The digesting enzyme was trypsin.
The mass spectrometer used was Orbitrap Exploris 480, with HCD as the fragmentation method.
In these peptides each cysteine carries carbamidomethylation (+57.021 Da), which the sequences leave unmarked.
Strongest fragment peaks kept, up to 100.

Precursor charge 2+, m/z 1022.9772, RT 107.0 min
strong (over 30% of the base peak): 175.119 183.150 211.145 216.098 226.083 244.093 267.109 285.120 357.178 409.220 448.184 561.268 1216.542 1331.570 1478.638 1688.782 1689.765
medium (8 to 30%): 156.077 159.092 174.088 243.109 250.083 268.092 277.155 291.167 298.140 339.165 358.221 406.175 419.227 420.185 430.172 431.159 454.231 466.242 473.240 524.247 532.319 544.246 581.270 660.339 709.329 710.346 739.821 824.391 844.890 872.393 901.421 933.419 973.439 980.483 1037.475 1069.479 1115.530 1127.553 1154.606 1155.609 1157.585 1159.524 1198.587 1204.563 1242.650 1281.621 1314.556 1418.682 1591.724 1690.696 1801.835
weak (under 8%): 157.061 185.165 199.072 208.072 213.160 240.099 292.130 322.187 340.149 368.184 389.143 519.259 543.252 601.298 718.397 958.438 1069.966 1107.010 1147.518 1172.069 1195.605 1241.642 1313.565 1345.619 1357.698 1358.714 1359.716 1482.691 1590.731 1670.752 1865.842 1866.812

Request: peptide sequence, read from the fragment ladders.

A neutral mass of 2043.940 Da follows from the precursor at m/z 1022.9772 with charge 2+.

Stepping through the y ions from the C-terminus, beginning from water plus a proton (19.018):
y1 175.119: +156.101 = R
y3 466.242: +291.123 = maybe Q + Y; order not shown
y4 581.270: +115.028 = D
y5 709.329: +128.059 = Q
y6 872.393: +163.064 = Y
y7 973.439: +101.046 = T
y8 1159.524: +186.085 = W
y9 1216.542: +57.018 = G
y10 1331.570: +115.028 = maybe D
y11 1478.638: +147.068 = F
y12 1591.724: +113.086 = L/I
y13 1688.782: +97.058 = P
Interval from the last y ion to the full peptide (MH+): 356.17 = residues not identified by this step

b ions in order from the N-terminus, measured from a proton (1.007):
b2 244.093: +243.086 = maybe D + Q, or E + N, or G + W; order not shown
b3 357.178: +113.085 = L/I
b4 454.231: +97.053 = P

Putting the steps together: [243.086]LPLF[115.028]GWTYQD[291.123]R. This is not a full sequence. L is written for L/I.

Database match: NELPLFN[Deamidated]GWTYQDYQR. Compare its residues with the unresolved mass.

NE weighs 243.086, for the gap of 243.086.
N[Deamidated] weighs 115.027, for the gap of 115.028.
YQ weighs 291.122, for the gap of 291.123.
The peptide's calculated mass is 2043.933 Da.

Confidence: 99%
Peak labels:
159.092  imm W
175.119  y_1
183.150  internal LP-28
211.145  internal LP
216.098  a_2
226.083  b_2-18
244.093  b_2
292.130  internal YQ
339.165  b_3-18
340.149  b_3-17
357.178  b_3
454.231  b_4
466.242  y_3
473.240  internal PLFN[Deamidated]
581.270  y_4
709.329  y_5
739.821  y_11^2
844.890  y_13^2
872.393  y_6
973.439  y_7
1159.524  y_8
1216.542  y_9
1313.565  y_10-18
1331.570  y_10
1478.638  y_11
1591.724  y_12
1670.752  y_13-18
1688.782  y_13